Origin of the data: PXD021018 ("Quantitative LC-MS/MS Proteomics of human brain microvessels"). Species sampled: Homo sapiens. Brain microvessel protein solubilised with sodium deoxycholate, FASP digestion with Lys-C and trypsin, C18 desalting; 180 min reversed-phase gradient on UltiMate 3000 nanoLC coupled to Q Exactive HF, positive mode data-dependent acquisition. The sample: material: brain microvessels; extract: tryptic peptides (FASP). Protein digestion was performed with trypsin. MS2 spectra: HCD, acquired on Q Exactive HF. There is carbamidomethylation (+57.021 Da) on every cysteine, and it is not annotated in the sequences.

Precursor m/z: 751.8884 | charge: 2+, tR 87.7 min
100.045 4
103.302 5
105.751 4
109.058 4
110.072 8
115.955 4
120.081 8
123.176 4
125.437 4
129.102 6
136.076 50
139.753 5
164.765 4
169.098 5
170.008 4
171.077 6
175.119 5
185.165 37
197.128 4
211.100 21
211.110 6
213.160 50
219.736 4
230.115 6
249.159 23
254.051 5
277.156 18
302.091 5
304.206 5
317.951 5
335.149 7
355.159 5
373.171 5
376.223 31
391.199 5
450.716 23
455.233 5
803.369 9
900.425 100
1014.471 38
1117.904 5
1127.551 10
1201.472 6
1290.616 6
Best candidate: VIYLNPPIEECR 99%
Theoretical neutral mass: 1501.7599 Da
Error: +1.6 ppm
Bonds covered: 7 of 11
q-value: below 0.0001
Source protein: Cytoplasmic dynein 1 heavy chain 1 (DYNC1H1, Q14204)
Position in protein: 968-979
Species: Homo sapiens
Observed mass: 1501.762 Da
Peptide ends: one end was not made by the enzyme
Order not fixed by the main ion series: V1-I2, P7-E10
Peaks accounted for: imm Y 136.076; y1 175.119; a2 185.165; b2 213.160; IY-CO internal 249.159; IY internal 277.156; y2 335.149; b3 376.223; YLN internal 391.199; y7^2 450.716; y6 803.369; y7 900.425; y8 1014.471; y9 1127.551; y10 1290.616